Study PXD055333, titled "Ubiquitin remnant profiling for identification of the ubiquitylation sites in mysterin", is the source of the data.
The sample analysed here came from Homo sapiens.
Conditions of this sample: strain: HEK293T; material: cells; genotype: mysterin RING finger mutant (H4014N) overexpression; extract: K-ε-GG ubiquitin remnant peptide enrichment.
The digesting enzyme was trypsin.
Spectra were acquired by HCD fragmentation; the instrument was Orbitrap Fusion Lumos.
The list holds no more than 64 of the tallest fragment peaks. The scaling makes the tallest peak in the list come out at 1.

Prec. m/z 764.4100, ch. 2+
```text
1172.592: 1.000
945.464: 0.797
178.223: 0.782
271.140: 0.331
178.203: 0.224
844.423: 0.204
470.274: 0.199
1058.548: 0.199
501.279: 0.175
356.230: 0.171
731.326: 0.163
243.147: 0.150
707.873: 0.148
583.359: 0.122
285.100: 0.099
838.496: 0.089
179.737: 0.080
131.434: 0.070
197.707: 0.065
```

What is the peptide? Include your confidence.
LK(gg)NITLDDASAPR (almost certain, 99%)

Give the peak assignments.
mz,ion
356.230,b2
470.274,b3
501.279,y5
583.359,b4
707.873,y12^2
731.326,y7
844.423,y8
945.464,y9
1058.548,y10
1172.592,y11